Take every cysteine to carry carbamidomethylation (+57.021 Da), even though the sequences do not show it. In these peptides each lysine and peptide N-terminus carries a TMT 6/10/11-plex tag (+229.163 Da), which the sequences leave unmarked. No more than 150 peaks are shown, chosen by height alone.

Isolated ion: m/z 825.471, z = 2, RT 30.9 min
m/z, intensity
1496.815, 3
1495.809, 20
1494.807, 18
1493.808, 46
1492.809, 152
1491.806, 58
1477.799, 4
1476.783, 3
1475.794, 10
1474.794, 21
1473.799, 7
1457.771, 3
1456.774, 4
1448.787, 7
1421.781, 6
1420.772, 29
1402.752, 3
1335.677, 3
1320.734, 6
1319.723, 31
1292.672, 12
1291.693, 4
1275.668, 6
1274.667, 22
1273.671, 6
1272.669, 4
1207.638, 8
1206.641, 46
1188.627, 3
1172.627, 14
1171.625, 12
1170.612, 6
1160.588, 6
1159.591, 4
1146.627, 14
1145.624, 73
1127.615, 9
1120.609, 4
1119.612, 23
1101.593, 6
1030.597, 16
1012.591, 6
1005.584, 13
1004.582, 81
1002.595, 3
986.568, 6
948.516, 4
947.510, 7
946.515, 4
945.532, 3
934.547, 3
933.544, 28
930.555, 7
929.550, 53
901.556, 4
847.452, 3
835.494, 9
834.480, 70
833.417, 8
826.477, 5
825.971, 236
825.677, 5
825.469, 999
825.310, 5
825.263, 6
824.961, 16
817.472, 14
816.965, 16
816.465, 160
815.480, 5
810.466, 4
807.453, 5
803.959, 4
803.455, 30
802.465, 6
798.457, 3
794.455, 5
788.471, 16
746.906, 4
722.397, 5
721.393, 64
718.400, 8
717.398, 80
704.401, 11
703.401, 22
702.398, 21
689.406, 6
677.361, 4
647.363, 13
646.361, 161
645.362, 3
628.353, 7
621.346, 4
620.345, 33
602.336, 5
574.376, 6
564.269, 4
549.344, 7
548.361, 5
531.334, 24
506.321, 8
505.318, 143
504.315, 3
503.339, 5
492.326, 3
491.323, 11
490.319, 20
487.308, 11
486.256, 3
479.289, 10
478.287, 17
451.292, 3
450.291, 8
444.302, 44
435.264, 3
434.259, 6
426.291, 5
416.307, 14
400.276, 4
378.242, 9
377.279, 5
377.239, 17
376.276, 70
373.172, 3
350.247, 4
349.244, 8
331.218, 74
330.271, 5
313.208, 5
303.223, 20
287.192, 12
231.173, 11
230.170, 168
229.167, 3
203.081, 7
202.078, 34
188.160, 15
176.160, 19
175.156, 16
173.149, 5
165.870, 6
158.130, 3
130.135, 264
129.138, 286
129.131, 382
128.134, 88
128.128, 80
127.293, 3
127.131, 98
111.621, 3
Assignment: TLSDAVLTDEK
Posterior probability: 0.99
Close rivals: none
Formula: C66[13C]8H126N14[15N]2O25 | Calculated mass: 1648.9289 Da | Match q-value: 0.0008 | Measured neutral mass: 1648.927 Da
Matched peaks:
ion	m/z
reporter ion	127.131
reporter ion	128.128
reporter ion	128.134
reporter ion	129.131
reporter ion	129.138
reporter ion	130.135
cleaved tag	230.170
cleaved tag iso1	231.173
a1	303.223
b1	331.218
int SDAV	373.172
y1	376.276
y1 iso1	377.279
a2	416.307
b2-H2O	426.291
b2	444.302
y2-H2O	487.308
a3	503.339
y2	505.318
y2 iso1	506.321
b3	531.334
y3-H2O	602.336
y3	620.345
y3 iso1	621.346
b4-H2O	628.353
b4	646.361
b4 iso1	647.363
a5	689.406
b5	717.398
b5 iso1	718.400
y4	721.393
y4 iso1	722.397
a6	788.471
b6-H2O	798.457
b6	816.465
b6 iso1	817.472
p²⁺	825.469
p²⁺ iso1	825.971
p²⁺ iso2	826.477
y5	834.480
a7	901.556
b7	929.550
b7 iso1	930.555
y6	933.544
y6 iso1	934.547
y7-H2O	986.568
y7	1004.582
y7 iso1	1005.584
b8-H2O	1012.591
b8	1030.597
y8-H2O	1101.593
y8	1119.612
y8 iso1	1120.609
b9-H2O	1127.615
b9	1145.624
b9 iso1	1146.627
y9-H2O	1188.627
y9	1206.641
y9 iso1	1207.638
b10	1274.667
b10 iso1	1275.668
y10	1319.723
y10 iso1	1320.734

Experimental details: This sample is of Chryseobacterium sp. P567 origin. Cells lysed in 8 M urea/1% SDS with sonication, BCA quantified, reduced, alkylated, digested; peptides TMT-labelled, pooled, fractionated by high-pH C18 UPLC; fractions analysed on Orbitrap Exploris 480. Sample conditions: strain: WX1; material: cells; time: 24 h; medium: doxycycline degradation medium. Proteins were subjected to digestion with trypsin. The mass spectrometer used was Orbitrap Exploris 480, with HCD as the fragmentation method.